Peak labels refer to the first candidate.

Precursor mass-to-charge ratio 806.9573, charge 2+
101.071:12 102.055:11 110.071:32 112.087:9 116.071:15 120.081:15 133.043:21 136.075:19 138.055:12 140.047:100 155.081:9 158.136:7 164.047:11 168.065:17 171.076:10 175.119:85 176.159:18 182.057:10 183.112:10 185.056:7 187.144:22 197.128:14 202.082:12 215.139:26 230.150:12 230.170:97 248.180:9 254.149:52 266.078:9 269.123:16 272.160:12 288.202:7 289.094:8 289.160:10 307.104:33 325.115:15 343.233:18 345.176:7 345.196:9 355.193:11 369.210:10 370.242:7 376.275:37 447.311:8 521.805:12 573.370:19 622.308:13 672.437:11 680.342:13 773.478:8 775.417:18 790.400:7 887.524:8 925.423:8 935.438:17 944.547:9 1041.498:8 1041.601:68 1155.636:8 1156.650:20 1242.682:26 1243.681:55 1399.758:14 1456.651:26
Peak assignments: 112.087 (R-NH3 immonium); 175.119 (y1+); 187.144 (a2+); 197.128 (b2-H2O+); 215.139 (b2+); 254.149 (b3-H2O+); 269.123 (internal NPG); 272.160 (b3+); 345.176 (internal TGVS); 370.242 (y3-NH3+); 573.370 (y5+); 672.437 (y6+); 773.478 (y7+); 887.524 (y8+); 944.547 (y9+); 1041.601 (y10+); 1155.636 (y11+); 1242.682 (y12+)
Sequences that fit:
#1 ITGVSNPGNTVSVLVR | very strong, 99%
Modifications: none
Chemical formula: C69H121N21O23
Precursor error: +3.5 ppm
Intensity explained: 32%
Backbone bonds with an ion: 11 of 15
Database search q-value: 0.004

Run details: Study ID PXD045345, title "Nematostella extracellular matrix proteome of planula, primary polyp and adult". The sample is from Nematostella vectensis. The sample: material: decellularized mesoglea (extracellular matrix). Proteins were proteolysed with trypsin. Recorded on Q Exactive.